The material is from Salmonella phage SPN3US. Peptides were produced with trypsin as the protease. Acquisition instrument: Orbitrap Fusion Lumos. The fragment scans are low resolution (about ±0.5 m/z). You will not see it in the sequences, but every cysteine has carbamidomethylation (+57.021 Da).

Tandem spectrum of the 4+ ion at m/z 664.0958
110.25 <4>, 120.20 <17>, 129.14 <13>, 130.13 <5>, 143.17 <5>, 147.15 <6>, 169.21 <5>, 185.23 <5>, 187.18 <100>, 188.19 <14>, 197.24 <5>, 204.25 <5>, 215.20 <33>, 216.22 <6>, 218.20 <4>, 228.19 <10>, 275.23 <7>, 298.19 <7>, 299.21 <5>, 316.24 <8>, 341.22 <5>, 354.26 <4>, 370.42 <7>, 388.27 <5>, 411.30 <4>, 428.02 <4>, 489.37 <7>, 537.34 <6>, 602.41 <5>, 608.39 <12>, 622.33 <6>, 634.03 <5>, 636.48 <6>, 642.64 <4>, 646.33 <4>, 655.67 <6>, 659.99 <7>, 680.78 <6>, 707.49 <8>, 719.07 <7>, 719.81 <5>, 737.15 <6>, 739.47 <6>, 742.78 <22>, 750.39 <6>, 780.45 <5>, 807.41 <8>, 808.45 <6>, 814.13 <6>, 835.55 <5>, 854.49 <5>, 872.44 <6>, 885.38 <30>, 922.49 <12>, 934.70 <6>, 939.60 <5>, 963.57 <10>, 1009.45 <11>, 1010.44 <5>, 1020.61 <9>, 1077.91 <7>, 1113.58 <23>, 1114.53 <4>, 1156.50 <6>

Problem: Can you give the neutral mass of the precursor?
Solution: In daltons, 2652.354, from (m/z − 1.00728) × 4.

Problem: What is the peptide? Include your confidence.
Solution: TLTIADNGVGMNRDEVIDHLGTIAK, probability 99%

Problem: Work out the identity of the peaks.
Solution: y1+ = 147.15 | y2+ = 218.20 | y5+ = 489.37 | y6+ = 602.41 | y7+ = 739.47 | y8+ = 854.49 | y17++ = 934.70 | y21+++ = 742.78 | b2+ = 215.20 | b3+ = 316.24 | y1-H2O+ = 129.14 | b2-H2O+ = 197.24 | b3-H2O+ = 298.19 | b4-H2O+ = 411.30 | a2+ = 187.18 | b9+ or y16++ = 885.38 | imm. H = 110.25

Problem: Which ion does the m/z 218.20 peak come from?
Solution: Assignment for m/z 218.20: y2+, i.e. the last 2 residues (AK), charge 1+.

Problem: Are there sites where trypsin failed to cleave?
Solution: Uncut after R13; total 1.